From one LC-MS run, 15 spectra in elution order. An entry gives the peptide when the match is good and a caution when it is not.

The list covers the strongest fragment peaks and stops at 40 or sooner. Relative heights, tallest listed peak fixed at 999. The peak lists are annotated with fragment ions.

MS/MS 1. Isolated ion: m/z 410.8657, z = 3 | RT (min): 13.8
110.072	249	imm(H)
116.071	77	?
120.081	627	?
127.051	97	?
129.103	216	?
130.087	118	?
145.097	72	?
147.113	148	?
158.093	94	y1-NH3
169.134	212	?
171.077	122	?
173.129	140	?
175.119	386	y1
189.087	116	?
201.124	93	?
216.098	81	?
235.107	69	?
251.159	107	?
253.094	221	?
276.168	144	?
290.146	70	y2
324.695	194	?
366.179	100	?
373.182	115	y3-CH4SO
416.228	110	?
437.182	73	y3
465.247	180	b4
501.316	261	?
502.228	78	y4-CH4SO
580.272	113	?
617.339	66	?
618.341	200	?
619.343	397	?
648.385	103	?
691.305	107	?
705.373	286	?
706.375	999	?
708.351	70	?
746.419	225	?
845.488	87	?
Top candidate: VIHN[+0.9840]ISEM[+15.9949]DR, probability 65%

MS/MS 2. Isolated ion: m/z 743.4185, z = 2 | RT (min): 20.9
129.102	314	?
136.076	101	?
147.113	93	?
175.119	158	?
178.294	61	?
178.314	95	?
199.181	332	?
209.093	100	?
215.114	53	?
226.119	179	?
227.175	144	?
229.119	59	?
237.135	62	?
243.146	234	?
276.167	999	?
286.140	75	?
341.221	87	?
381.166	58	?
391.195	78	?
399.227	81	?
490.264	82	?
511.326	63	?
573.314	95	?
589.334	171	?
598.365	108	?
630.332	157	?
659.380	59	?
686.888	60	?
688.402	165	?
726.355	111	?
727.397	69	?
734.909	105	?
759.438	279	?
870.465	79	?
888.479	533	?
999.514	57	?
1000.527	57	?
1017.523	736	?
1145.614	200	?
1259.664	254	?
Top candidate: not identified

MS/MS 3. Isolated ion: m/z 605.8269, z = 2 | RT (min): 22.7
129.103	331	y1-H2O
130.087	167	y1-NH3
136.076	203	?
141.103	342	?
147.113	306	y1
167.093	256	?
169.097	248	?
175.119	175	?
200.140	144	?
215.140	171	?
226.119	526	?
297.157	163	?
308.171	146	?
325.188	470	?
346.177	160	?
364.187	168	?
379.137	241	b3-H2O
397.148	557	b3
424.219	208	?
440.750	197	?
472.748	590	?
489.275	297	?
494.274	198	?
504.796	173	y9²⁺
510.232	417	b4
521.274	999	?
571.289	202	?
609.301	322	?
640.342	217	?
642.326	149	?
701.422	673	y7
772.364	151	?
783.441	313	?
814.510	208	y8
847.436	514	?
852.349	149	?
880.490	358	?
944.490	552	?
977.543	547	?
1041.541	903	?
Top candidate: DSH[+57.0215]LPISGSIK, probability 35%

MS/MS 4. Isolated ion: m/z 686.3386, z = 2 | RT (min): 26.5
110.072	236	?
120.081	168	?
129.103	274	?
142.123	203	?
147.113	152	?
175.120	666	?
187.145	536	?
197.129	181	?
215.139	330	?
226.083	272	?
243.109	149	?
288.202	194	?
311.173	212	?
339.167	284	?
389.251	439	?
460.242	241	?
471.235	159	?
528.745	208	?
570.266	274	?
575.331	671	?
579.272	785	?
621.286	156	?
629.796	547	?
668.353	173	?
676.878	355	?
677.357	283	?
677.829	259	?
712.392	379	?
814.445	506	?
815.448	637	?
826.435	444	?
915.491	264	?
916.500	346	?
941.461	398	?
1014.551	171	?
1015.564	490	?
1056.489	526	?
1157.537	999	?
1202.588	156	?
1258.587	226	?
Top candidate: not identified

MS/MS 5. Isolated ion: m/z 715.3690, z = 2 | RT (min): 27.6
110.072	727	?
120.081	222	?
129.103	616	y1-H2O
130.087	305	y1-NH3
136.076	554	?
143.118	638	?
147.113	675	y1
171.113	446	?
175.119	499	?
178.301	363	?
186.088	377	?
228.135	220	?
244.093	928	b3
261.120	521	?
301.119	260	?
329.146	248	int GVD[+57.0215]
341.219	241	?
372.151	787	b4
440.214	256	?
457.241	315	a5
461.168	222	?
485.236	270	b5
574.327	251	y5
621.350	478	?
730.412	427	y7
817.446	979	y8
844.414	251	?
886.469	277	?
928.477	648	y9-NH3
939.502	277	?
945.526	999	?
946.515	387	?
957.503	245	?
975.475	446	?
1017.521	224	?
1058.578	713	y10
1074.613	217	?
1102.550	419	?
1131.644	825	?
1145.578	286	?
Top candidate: AGDQIQSGVD[+57.0215]AAIK, probability 70%

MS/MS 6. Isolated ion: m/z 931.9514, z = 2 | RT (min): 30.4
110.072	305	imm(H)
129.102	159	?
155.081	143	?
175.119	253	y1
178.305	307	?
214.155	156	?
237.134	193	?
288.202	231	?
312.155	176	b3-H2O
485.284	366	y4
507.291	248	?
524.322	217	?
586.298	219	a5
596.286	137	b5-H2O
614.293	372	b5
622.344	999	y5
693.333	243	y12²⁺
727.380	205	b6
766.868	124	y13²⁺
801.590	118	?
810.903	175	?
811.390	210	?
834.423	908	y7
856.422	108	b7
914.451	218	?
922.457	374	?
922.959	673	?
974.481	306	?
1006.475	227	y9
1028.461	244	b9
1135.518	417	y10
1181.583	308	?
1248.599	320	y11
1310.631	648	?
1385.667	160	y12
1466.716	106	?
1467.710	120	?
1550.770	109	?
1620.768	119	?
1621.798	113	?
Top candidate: ESIFHIEGDPDHPVNR picked at isotope +1, probability 99%

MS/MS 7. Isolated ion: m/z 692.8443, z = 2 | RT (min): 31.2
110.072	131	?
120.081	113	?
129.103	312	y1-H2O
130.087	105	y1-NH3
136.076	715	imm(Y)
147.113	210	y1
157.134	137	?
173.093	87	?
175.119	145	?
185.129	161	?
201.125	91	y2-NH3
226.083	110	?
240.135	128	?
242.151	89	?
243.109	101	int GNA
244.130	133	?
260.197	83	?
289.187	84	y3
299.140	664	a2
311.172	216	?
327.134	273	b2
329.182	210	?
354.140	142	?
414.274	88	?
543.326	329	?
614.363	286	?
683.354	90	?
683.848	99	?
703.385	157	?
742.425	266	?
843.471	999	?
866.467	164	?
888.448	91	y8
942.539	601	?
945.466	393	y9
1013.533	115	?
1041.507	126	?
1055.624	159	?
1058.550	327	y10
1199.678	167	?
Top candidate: YYLGNAD[+57.0215]EIAAK, probability 25%; else YYLGNADE[+57.0215]IAAK, probability 15%

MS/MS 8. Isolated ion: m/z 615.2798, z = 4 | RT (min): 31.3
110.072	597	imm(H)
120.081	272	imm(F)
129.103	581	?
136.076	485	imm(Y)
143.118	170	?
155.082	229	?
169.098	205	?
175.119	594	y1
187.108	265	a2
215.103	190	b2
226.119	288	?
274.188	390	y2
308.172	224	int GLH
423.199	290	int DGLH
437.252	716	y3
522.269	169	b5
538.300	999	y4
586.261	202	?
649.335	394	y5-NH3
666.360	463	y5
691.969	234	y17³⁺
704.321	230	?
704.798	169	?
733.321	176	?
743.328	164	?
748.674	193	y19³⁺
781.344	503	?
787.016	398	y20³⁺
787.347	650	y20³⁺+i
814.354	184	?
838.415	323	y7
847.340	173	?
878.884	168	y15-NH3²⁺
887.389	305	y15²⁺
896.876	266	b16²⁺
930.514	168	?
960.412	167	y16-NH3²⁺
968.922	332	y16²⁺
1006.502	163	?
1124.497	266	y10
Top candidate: VDGLHYFSDD[+57.0215]KGNDGDQTYVR, probability 25%; else VDGLHYFSD[+57.0215]DKGNDGDQTYVR, probability 25%; else VDGLHYFSDDK[+57.0215]GNDGDQTYVR, probability 10%; else VDGLHYFSDDKGND[+57.0215]GDQTYVR, probability 10%

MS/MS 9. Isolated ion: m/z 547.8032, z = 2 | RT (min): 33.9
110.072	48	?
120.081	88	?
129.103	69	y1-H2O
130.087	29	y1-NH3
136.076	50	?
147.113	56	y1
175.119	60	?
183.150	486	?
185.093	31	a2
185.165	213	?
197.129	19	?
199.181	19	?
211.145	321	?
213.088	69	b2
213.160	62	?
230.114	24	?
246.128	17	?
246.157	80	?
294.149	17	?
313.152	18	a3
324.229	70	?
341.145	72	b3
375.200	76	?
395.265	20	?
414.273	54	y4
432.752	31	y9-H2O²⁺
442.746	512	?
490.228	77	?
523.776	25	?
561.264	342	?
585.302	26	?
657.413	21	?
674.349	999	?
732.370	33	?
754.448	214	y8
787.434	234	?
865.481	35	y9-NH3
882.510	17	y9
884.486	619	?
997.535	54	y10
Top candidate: PDQPGSVGPIK, probability 75%

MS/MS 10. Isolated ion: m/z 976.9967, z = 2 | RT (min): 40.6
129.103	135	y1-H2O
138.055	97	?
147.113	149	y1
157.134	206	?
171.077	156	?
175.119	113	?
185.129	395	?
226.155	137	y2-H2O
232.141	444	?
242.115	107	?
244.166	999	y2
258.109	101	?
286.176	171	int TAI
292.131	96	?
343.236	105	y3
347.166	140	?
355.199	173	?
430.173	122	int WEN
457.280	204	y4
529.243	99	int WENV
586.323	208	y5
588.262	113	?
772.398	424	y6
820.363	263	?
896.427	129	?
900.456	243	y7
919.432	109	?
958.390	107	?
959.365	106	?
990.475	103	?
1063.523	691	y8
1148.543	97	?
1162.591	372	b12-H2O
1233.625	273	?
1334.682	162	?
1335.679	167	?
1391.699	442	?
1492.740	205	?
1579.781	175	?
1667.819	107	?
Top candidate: IGTSSTGTAIYQWENVPK picked at isotope +1, probability 90%

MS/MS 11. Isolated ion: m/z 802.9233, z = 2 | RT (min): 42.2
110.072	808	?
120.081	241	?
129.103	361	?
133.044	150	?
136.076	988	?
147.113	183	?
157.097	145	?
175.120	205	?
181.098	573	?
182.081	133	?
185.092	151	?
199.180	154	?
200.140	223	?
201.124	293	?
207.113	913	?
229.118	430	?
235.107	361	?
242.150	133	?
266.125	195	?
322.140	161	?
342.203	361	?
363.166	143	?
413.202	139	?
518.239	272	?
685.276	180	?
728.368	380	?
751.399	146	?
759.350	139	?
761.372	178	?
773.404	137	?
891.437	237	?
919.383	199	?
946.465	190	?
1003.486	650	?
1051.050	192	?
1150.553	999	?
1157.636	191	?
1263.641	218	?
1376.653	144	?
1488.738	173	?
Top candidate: no confident match

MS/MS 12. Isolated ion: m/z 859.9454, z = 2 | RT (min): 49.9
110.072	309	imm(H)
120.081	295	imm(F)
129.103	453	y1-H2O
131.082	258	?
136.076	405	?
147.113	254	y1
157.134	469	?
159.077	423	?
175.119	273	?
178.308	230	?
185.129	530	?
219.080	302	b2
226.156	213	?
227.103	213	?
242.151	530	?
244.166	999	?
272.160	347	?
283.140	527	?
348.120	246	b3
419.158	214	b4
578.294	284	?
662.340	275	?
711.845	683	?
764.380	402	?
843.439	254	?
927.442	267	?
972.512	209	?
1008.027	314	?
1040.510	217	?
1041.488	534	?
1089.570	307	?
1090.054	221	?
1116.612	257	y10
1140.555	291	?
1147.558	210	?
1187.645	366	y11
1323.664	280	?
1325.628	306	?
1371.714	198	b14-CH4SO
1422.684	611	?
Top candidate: M[+15.9949]AEALASFDVLTAVHK, probability 80%

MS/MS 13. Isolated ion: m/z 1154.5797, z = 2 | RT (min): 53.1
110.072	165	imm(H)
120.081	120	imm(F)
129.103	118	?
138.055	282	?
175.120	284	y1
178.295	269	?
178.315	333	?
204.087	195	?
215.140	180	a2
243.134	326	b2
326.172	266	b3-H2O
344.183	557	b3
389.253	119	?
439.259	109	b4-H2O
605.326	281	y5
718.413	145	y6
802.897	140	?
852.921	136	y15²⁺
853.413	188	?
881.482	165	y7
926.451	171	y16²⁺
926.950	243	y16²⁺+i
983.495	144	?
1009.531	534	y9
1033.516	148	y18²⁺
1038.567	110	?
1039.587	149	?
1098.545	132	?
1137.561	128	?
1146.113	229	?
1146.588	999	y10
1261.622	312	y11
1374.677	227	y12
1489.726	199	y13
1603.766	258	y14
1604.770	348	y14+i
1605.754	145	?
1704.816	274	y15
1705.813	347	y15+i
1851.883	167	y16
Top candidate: IETLFTNDLDHGAYISE[+14.0157]TVR, probability 35%; else IETLFTNDLDHGAYISETVR[+14.0157], probability 5%

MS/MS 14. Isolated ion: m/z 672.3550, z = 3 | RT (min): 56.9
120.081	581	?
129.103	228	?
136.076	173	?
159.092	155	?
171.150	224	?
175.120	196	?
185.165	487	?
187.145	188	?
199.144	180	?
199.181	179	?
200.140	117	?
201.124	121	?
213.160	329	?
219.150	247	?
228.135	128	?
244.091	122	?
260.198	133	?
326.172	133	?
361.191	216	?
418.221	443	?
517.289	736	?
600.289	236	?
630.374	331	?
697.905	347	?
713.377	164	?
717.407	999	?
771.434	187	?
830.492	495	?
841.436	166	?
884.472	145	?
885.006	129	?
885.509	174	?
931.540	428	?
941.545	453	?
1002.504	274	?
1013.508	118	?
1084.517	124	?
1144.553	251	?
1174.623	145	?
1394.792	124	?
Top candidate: unassigned

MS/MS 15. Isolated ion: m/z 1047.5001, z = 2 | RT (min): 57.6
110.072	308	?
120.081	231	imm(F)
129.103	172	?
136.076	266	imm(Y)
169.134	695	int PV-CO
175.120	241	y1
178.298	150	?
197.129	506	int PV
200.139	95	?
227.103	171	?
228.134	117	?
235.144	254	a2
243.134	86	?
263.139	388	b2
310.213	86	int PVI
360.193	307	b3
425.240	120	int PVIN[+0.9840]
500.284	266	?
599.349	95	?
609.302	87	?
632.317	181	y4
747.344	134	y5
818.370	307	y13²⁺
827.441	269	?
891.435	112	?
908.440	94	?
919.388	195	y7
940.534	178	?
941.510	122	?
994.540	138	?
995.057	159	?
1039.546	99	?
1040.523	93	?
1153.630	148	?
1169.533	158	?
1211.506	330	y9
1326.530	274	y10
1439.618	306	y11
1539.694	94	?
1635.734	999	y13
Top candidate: VYPVPVIN[+0.9840]YEGDDFYFR, probability 99%

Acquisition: The digest was prepared with trypsin. Measured on Orbitrap Fusion Lumos (HCD).